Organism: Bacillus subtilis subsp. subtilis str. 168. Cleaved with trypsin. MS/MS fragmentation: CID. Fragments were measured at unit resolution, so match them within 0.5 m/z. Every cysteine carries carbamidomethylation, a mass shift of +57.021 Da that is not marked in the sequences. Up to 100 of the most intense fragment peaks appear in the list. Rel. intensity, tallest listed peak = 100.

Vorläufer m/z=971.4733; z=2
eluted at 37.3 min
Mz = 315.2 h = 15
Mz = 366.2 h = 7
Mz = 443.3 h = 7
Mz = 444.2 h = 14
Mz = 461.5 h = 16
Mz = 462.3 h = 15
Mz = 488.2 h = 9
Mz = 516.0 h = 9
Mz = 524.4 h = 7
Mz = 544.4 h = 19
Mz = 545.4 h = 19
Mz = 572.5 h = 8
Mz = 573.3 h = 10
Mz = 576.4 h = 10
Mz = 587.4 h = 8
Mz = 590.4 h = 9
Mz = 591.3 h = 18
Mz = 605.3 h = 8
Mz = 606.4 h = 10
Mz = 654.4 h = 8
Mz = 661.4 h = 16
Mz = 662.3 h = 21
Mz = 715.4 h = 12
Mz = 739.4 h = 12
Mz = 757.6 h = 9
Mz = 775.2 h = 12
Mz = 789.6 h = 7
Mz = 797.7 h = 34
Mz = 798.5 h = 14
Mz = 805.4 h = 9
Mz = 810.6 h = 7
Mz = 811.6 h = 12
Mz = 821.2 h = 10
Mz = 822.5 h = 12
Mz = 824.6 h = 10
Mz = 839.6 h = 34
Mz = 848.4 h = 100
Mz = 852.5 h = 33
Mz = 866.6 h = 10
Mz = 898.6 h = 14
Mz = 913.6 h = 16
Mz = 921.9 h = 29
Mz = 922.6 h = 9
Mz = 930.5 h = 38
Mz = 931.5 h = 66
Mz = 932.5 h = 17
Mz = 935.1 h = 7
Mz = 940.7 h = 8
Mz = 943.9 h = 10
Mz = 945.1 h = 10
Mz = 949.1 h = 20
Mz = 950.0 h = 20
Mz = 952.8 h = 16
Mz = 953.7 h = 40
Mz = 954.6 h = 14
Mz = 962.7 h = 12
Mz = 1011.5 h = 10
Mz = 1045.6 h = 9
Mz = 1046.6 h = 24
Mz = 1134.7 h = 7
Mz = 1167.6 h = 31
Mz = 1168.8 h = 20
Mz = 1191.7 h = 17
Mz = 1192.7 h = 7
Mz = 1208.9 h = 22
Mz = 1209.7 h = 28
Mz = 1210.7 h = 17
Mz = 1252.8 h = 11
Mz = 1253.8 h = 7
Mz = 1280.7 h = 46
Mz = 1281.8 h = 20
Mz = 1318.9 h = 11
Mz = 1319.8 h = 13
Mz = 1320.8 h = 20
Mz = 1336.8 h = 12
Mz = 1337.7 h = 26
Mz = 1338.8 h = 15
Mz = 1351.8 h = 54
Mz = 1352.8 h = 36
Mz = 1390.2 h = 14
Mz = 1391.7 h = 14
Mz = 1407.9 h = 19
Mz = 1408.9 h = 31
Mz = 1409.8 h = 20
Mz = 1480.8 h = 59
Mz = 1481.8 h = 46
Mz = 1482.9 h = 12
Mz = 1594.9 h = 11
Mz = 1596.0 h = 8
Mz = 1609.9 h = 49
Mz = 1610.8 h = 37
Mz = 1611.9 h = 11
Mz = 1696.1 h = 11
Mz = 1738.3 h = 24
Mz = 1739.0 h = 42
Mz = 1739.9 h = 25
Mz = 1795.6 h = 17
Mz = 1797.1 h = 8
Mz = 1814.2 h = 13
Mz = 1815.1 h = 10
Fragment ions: 848.4 is y14++, 931.5 is y8, 1480.8 is b12, 1351.8 is b11, 1609.9 is b13, 1481.8 is b12 M+1, 1280.7 is b10, 1739.0 is b14, 1610.8 is b13 M+1, 1352.8 is b11 M+1, 839.6 is y14-H2O++, 1167.6 is b9, 1408.9 is y12, 1209.7 is y10, 1337.7 is y11, 1739.9 is b14 M+1, 1046.6 is y9, 662.3 is y6, 1409.8 is y12 M+1, 1168.8 is b9 M+1, 1281.8 is b10 M+1, 591.3 is y5, 1210.7 is y10 M+1, 932.5 is y8 M+1, 315.2 is y3-H2O, 462.3 is y4, 1338.8 is y11 M+1, 1391.7 is y12-NH3, 715.4 is b6-H2O, 962.7 is precursor-H2O++, 1594.9 is y13, 573.3 is y5-H2O, 1011.5 is b8, 587.4 is b5-H2O, 605.3 is b5, 1596.0 is y13 M+1
Best candidate: VFTWAQYDRIAEEEGK
Confidence: 99%
Lower-ranked matches: none in contention
Theoretical neutral mass: 1940.9268 Da | Precursor mass error: +2.7 ppm | Source protein: Isocitrate dehydrogenase [NADP] (icd, A0AAP2M0D4) | Organism: Bacillus subtilis | Neutral mass: 1940.932 Da | Residues the ladder does not order: V1-F2, G15-K16